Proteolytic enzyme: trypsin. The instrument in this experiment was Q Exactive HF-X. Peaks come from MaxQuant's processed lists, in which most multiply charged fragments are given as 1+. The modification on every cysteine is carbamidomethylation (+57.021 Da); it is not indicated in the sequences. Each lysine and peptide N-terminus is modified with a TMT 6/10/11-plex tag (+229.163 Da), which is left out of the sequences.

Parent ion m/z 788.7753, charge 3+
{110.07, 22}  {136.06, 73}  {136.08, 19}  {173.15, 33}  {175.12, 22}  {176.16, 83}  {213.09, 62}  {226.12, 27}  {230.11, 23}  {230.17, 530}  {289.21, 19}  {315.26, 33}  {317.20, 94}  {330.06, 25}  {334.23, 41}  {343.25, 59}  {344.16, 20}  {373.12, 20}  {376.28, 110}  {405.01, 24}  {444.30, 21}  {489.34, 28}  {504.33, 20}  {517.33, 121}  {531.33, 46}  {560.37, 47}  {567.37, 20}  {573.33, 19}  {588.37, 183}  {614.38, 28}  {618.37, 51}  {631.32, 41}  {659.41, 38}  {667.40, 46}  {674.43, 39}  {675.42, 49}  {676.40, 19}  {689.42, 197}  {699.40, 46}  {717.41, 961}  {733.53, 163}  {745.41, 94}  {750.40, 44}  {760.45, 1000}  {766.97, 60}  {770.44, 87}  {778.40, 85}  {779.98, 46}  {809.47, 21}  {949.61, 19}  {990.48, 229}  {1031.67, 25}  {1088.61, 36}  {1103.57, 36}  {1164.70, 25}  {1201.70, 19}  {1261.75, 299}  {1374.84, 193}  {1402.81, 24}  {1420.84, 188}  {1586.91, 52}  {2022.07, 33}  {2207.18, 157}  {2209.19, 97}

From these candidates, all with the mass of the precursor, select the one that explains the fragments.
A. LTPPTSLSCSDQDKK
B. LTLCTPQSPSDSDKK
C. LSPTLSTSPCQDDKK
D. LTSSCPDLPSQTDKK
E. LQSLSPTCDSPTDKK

D, sequence LTSSCPDLPSQTDKK.

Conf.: 0.99
Marked peaks: y1 (376.28); y2 (733.53); y4 (949.61); y6 (1164.70); y7 (1261.75); y8 (1374.84); y10 (1586.91); y14 (2022.07); b1 (343.25); b2 (444.30); b3 (531.33); b4 (618.37); b5 (778.40); b7 (990.48); b8 (1103.57); a1 (315.26); a5 (750.40); CPD internal (373.12); cleaved tag (230.17)